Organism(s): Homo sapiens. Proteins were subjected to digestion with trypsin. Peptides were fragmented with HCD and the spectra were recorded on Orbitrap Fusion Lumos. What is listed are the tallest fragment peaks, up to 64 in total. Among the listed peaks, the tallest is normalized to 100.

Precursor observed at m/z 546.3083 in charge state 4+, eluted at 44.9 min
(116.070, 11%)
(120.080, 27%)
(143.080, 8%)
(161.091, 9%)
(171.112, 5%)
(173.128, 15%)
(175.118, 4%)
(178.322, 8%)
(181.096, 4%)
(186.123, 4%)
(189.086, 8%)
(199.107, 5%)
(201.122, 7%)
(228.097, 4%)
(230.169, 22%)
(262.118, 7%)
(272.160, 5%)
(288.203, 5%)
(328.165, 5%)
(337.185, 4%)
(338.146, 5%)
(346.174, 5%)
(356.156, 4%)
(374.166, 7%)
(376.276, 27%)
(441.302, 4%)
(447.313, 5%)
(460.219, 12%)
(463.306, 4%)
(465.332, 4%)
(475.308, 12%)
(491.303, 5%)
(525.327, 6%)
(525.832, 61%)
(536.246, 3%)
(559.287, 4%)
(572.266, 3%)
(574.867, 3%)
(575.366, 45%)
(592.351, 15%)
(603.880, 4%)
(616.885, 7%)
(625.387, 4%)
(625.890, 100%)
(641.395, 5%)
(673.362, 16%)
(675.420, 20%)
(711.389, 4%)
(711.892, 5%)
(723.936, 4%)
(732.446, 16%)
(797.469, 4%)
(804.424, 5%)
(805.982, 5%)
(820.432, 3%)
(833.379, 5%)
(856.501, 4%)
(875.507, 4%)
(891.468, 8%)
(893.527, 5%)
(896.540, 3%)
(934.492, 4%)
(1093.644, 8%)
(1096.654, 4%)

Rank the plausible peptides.
STGGAPTFNVTVTK[+229.1629]TDK[+229.1629]
Certainty: 0.99

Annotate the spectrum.
y7²⁺ at 625.890; y5²⁺ at 525.832; y6²⁺ at 575.366; y1 at 376.276; imm. F at 120.080; tag ion at 230.169; y8²⁺ at 675.420; y9²⁺ at 732.446; VT-CO internal at 173.128; y3 at 592.351; y4²⁺ at 475.308; PTFN internal at 460.219; a2 at 161.091; b2 at 189.086; FN internal at 262.118; VT internal at 201.122; b5 at 374.166; y7-H2O²⁺ at 616.885; y2 at 491.303; y10²⁺ at 805.982; b9 at 833.379; PT internal at 199.107; PT-CO internal at 171.112; a5 at 346.174; y11²⁺ at 856.501; b5-H2O at 356.156; PTFNV internal at 559.287; y9-NH3²⁺ at 723.936; PT-H2O internal at 181.096; b3-H2O at 228.097; y10-NH3²⁺ at 797.469; b7 at 572.266

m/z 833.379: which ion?
m/z 833.379: b9, the first 9 residues (STGGAPTFN), charge 1+.

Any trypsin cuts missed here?
The missed-cleavage count is 1, with no cut after K14.